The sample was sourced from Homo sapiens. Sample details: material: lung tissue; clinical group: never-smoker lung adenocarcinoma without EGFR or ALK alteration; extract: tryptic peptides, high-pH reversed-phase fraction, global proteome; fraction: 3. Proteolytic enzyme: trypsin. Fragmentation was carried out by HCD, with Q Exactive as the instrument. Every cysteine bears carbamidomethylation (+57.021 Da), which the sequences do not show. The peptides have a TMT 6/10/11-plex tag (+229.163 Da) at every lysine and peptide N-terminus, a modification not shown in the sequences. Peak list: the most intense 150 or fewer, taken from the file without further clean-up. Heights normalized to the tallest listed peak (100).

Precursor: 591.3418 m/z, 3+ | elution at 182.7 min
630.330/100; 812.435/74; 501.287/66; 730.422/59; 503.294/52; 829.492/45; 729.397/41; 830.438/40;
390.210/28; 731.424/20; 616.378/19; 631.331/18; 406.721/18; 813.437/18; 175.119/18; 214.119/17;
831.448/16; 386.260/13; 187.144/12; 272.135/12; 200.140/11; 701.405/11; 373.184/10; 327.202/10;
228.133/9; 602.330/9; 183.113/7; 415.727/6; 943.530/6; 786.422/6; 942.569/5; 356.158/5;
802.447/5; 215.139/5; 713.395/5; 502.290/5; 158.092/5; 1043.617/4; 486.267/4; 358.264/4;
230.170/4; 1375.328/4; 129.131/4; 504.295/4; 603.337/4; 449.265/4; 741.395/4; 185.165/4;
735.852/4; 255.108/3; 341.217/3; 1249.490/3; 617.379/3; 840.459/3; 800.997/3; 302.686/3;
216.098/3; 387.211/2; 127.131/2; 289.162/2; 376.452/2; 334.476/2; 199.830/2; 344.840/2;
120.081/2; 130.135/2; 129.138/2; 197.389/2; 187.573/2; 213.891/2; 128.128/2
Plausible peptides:
  GVDEVTIVNILTNR: confident, 99%
Elemental formula: C74[13C]4H135N20[15N]O25
Share of listed intensity explained: 90%
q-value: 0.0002
Protein: Annexin A2 (ANXA2, P07355)
Taxon: Homo sapiens
Measured neutral mass: 1771.004 Da
Order taken from the database: G1-V2
Fragment assignments: 630.330 [b4] | 812.435 [b6-H2O] | 501.287 [b3] | 730.422 [y6] | 503.294 [y4] | 829.492 [y7] | 729.397 [b5] | 830.438 [b6] | 390.210 [y3] | 731.424 [y6 iso1] | 616.378 [y5] | 631.331 [b4 iso1] | 813.437 [b6-H2O iso1] | 175.119 [y1] | 214.119 [VN internal] | 831.448 [b6 iso1] | 386.260 [b2] | 187.144 [TI-CO internal] | 272.135 [y2-NH3] | 200.140 [NI-CO internal] | 701.405 [a5] | 373.184 [y3-NH3] | 327.202 [IVN internal] | 228.133 [NI internal] | 602.330 [a4] | 943.530 [b7] | 942.569 [y8] | 802.447 [a6] | 215.139 [TI internal] | 713.395 [y6-NH3] | 502.290 [b3 iso1] | 158.092 [y1-NH3] | 1043.617 [y9] | 486.267 [y4-NH3] | 358.264 [a2] | 230.170 [tag ion] | 129.131 [reporter] | 504.295 [y4 iso1] | 603.337 [a4 iso1] | 341.217 [NIL internal] | 617.379 [y5 iso1] | 216.098 [TN internal] | 127.131 [reporter] | 289.162 [y2] | 130.135 [reporter] | 129.138 [reporter] | 128.128 [reporter]